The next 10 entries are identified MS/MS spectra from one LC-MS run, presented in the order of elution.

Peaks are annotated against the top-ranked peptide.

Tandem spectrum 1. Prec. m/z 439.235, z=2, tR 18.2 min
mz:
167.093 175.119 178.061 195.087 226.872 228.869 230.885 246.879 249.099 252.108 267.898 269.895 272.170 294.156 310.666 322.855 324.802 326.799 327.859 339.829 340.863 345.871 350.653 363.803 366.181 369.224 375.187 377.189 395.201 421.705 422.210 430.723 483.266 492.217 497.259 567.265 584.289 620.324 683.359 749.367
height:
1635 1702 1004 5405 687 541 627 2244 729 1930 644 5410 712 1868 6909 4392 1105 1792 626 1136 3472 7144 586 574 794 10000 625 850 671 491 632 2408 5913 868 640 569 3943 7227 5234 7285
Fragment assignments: 175.119 y1+, 252.108 int. HN, 272.170 y2+, 310.666 y5++, 366.181 y6-H2O++, 369.224 y3+, 375.187 y6++, 377.189 b3-H2O+, 395.201 b3+, 430.723 parent-NH3++, 483.266 y4+, 492.217 b4-NH3+, 620.324 y5+, 749.367 y6+
Sequence: KEHNPPR
Estimated confidence: near certain, 99%
Calculated mass: 876.4566 Da
Share of listed intensity explained: 47%
Observed mass: 876.455 Da
Likely also present: GHVSAGHGR (2+, m/z 439.22): 195.087 b2+, 294.156 b3+, 497.259 y5+, 584.289 y6+, 683.359 y7+

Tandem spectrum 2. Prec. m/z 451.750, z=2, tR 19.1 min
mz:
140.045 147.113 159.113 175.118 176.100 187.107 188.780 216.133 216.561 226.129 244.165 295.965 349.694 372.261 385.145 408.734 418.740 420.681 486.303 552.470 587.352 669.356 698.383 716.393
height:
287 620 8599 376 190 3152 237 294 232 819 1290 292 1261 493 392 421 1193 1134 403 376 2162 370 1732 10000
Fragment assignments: 147.113 y1+, 159.113 a2+, 187.107 b2+, 244.165 y2+, 349.694 y6-H2O++, 372.261 y3+, 486.303 y4+, 587.352 y5+, 698.383 y6-H2O+, 716.393 y6+
Sequence: SVETNKPK
Estimated confidence: near certain, 99%
Calculated mass: 901.4869 Da
Share of listed intensity explained: 82%
Observed mass: 901.485 Da

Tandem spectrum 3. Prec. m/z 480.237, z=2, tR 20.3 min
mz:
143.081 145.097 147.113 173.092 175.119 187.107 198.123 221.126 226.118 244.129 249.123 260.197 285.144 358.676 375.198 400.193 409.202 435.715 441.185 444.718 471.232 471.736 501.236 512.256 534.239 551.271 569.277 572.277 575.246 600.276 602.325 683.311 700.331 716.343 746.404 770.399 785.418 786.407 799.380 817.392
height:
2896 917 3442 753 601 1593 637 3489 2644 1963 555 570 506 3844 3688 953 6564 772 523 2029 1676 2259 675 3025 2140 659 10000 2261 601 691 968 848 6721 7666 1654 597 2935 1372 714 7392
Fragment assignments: 143.081 b2+, 145.097 int. AT-CO, 147.113 y1+, 173.092 int. AT, 221.126 int. TF-CO, 226.118 b3-H2O+, 244.129 b3+, 249.123 int. TF, 285.144 y6++, 358.676 y7++, 375.198 y4+, 400.193 y8-H2O++, 409.202 y8++, 435.715 y9-H2O++, 444.718 y9++, 471.232 parent-H2O++, 512.256 y5+, 569.277 y6+, 716.343 y7+, 799.380 y8-H2O+, 817.392 y8+
Sequence: AATFGHGGNK
Estimated confidence: near certain, 99%
Calculated mass: 958.4621 Da
Share of listed intensity explained: 70%
Observed mass: 958.459 Da

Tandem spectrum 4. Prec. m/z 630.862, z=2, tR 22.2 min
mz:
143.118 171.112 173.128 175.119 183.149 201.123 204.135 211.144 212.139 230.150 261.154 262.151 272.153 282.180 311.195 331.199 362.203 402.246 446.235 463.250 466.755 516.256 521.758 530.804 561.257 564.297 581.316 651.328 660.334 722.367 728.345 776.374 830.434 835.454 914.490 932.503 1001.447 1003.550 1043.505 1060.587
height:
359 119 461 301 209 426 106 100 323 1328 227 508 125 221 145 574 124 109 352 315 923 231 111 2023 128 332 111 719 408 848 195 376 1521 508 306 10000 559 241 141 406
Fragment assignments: 173.128 a2+, 183.149 int. PL-CO, 201.123 b2+, 204.135 y2+, 211.144 int. PL, 212.139 int. TK-H2O, 230.150 int. TK, 261.154 y3+, 282.180 int. PLA, 362.203 y4+, 463.250 y5+, 466.755 y10++, 530.804 y11++, 564.297 y6+, 651.328 y7+, 722.367 y8+, 835.454 y9+, 914.490 y10-H2O+, 932.503 y10+, 1060.587 y11+
Sequence: VTKPLASTTTGGK
Estimated confidence: near certain, 99%
Calculated mass: 1259.7085 Da
Share of listed intensity explained: 75%
Observed mass: 1259.709 Da

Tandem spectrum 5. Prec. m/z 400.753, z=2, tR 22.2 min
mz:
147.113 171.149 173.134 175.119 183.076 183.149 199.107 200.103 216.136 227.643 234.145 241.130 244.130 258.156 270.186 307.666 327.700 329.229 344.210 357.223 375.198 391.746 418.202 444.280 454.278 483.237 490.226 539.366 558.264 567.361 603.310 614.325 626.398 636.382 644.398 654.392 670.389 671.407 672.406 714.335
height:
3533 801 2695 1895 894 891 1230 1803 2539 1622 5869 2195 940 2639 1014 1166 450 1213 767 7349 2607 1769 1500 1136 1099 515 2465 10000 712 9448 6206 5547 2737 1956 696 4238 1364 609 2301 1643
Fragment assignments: 147.113 y1+, 216.136 y2-H2O+, 227.643 b4++, 234.145 y2+, 241.130 b2-NH3+, 258.156 b2+, 327.700 b6++, 329.229 a3+, 357.223 b3+, 391.746 parent-H2O++, 444.280 y4+, 454.278 b4+, 539.366 a5+, 567.361 b5+, 626.398 a6+, 636.382 b6-H2O+, 654.392 b6+
Sequence: TRVPISK
Estimated confidence: very likely, 90%
Calculated mass: 799.4916 Da
Share of listed intensity explained: 60%
Observed mass: 799.491 Da

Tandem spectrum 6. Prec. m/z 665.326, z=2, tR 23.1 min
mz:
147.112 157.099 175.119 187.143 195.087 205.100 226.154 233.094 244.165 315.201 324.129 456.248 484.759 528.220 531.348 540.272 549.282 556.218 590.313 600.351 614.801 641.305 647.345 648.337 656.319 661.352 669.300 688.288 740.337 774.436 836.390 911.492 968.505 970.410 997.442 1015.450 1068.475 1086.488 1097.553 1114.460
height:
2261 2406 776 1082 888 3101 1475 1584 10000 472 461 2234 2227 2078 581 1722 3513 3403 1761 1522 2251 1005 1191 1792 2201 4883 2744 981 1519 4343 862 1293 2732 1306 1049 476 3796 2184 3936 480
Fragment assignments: 147.112 y1+, 195.087 int. GH, 205.100 a2+, 226.154 y2-H2O+, 233.094 b2+, 244.165 y2+, 315.201 y3+, 324.129 int. EGH, 456.248 y9++, 484.759 y10++, 528.220 a5+, 540.272 y11-H2O++, 549.282 y11++, 556.218 b5+, 590.313 y6+, 614.801 y12++, 641.305 a6+, 656.319 parent-H2O++, 661.352 y7+, 669.300 b6+, 740.337 b7+, 774.436 y8+, 911.492 y9+, 968.505 y10+, 997.442 b10-H2O+, 1015.450 b10+, 1068.475 b11-H2O+, 1086.488 b11+, 1097.553 y11+
Sequence: TMEGHIASTSAPK
Estimated confidence: near certain, 99%
Calculated mass: 1328.6395 Da
Share of listed intensity explained: 85%
Observed mass: 1328.637 Da

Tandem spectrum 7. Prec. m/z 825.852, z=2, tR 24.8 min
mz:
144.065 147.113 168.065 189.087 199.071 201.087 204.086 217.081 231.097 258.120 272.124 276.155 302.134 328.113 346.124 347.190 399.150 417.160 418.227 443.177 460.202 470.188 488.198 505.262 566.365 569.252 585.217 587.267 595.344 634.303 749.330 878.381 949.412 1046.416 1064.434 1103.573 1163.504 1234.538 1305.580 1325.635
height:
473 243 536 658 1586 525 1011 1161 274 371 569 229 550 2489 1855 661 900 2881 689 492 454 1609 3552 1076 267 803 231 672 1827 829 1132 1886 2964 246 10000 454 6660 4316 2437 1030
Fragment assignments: 147.113 y1+, 189.087 a2+, 199.071 b2-H2O+, 201.087 int. EA, 217.081 b2+, 231.097 int. TE, 272.124 int. EAA, 276.155 y2+, 302.134 int. TEA, 328.113 b3-H2O+, 346.124 b3+, 347.190 y3+, 399.150 b4-H2O+, 417.160 b4+, 418.227 y4+, 460.202 a5+, 470.188 b5-H2O+, 488.198 b5+, 505.262 y5+, 569.252 b6-H2O+, 587.267 b6+, 634.303 y6+, 749.330 y7+, 878.381 y8+, 949.412 y9+, 1046.416 y10-H2O+, 1064.434 y10+, 1163.504 y11+, 1234.538 y12+, 1305.580 y13+
Sequence: DTEAAVDAEDESAAEK
Estimated confidence: near certain, 99%
Calculated mass: 1649.6904 Da
Share of listed intensity explained: 89%
Observed mass: 1649.689 Da

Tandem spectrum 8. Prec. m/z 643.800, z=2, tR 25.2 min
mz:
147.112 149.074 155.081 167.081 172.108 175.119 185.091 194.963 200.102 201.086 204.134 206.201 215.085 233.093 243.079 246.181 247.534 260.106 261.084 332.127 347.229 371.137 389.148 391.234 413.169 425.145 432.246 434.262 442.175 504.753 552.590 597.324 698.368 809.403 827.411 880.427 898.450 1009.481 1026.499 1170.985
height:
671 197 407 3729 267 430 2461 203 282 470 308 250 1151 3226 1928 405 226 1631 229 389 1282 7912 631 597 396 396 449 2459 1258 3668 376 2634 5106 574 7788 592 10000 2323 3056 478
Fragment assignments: 147.112 y1+, 172.108 int. QA-CO, 200.102 int. QA, 201.086 int. AE, 233.093 a2+, 243.079 b2-H2O+, 246.181 y2+, 260.106 int. MQ, 347.229 y3+, 371.137 b3-H2O+, 389.148 b3+, 434.262 y4+, 442.175 b4-H2O+, 504.753 y9-H2O++, 597.324 y5+, 698.368 y6+, 809.403 y7-H2O+, 827.411 y7+, 898.450 y8+, 1009.481 y9-NH3+, 1026.499 y9+
Sequence: EMQAETYSTVK
Estimated confidence: near certain, 99%
Calculated mass: 1285.5860 Da
Share of listed intensity explained: 81%
Observed mass: 1285.585 Da

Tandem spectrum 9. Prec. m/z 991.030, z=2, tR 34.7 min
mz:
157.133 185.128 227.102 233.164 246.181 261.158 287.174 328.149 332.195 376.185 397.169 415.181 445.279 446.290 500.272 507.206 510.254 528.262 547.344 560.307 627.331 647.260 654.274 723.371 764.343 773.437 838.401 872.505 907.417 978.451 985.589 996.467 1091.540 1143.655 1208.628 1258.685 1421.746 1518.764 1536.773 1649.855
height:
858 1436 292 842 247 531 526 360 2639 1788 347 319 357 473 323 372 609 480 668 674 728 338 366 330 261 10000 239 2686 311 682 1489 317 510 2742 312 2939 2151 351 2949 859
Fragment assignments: 157.133 a2+, 185.128 b2+, 227.102 int. PE, 233.164 int. IF-CO, 246.181 y2+, 261.158 int. IF, 328.149 int. PET, 332.195 b3+, 376.185 int. FLD, 415.181 int. PETS, 445.279 b4+, 507.206 int. LDYD, 528.262 int. PETSI, 547.344 y5+, 560.307 b5+, 627.331 int. PETSIV, 723.371 b6+, 773.437 y7+, 838.401 b7+, 872.505 y8+, 978.451 b9-H2O+, 985.589 y9+, 996.467 b9+, 1091.540 b10-H2O+, 1143.655 y11+, 1258.685 y12+, 1421.746 y13+, 1518.764 y14-H2O+, 1536.773 y14+, 1649.855 y15+
Sequence: AIFLDYDGTLVPETSIVK
Estimated confidence: near certain, 98%
Calculated mass: 1980.0456 Da
Share of listed intensity explained: 91%
Observed mass: 1980.045 Da

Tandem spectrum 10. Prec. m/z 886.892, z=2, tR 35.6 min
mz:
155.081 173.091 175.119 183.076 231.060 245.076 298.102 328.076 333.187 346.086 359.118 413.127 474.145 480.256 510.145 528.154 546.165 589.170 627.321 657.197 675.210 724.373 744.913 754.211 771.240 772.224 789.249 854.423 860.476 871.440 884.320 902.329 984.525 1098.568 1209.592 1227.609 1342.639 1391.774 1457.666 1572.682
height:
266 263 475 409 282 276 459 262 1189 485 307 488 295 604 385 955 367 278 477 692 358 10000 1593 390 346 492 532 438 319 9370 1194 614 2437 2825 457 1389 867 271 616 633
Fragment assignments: 173.091 a2+, 175.119 y1+, 183.076 b2-H2O+, 231.060 int. DD, 245.076 int. DE, 298.102 b3-H2O+, 333.187 y3+, 346.086 int. DDD, 359.118 int. DEN, 413.127 b4-H2O+, 474.145 int. DDEN, 480.256 y4+, 528.154 b5-H2O+, 546.165 b5+, 627.321 y5+, 657.197 b6-H2O+, 675.210 b6+, 724.373 y6+, 771.240 b7-H2O+, 772.224 b7-NH3+, 789.249 b7+, 854.423 y7-NH3+, 871.440 y7+, 884.320 b8-H2O+, 902.329 b8+, 984.525 y8+, 1098.568 y9+, 1209.592 y10-H2O+, 1227.609 y10+, 1342.639 y11+, 1457.666 y12+, 1572.682 y13+
Sequence: EADDDENIFPFFSAR
Estimated confidence: near certain, 99%
Calculated mass: 1771.7689 Da
Share of listed intensity explained: 92%
Observed mass: 1771.769 Da

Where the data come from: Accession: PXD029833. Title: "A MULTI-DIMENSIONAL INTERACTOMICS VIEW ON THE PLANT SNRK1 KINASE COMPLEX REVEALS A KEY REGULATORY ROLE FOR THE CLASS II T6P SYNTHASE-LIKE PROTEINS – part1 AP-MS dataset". Taxon: Arabidopsis thaliana. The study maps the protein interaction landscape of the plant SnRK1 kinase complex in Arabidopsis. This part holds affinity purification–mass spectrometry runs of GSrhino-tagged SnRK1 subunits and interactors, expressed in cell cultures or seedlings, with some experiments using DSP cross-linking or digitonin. Cleavage enzyme: trypsin.